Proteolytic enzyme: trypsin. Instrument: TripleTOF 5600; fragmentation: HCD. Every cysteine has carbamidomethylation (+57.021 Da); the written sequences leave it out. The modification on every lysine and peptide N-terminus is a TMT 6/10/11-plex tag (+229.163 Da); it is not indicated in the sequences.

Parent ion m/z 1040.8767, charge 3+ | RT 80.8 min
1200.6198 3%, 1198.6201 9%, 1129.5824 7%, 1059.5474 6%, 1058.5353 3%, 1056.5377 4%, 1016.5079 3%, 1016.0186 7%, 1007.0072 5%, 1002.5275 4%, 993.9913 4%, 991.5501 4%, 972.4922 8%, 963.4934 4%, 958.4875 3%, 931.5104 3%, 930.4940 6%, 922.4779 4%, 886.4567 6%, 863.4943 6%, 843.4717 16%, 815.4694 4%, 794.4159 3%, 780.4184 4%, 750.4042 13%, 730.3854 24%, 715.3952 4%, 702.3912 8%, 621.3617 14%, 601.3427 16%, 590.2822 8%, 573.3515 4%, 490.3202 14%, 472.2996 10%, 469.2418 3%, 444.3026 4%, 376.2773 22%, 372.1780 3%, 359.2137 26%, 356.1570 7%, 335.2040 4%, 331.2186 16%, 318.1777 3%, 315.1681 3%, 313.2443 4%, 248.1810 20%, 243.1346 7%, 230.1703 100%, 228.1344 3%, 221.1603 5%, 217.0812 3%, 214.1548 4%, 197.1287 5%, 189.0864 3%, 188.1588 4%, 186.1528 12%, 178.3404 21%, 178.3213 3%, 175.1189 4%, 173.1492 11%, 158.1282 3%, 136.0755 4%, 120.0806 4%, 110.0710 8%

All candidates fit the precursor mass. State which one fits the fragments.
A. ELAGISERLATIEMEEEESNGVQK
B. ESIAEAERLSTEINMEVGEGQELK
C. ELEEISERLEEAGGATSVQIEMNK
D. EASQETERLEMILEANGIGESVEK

Answer: C

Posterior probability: 99%
Peak annotations:
189.0864 → TS internal
217.0812 → SE internal
228.1344 → VQ internal
230.1703 → intact tag
243.1346 → LE internal
315.1681 → SVQ internal
331.2186 → a1
359.2137 → b1
372.1780 → LEE internal
376.2773 → y1
444.3026 → a2
472.2996 → b2
490.3202 → y2
573.3515 → a3
601.3427 → b3
621.3617 → y3
702.3912 → a4
730.3854 → b4
750.4042 → y4
843.4717 → b5
863.4943 → y5
886.4567 → b14++
930.4940 → b6
963.4934 → b16-H2O++
972.4922 → b16++
991.5501 → y6
1007.0072 → b17-H2O++
1016.0186 → b17++
1056.5377 → b18-H2O++
1059.5474 → b7
1129.5824 → b19++
1198.6201 → b8-NH3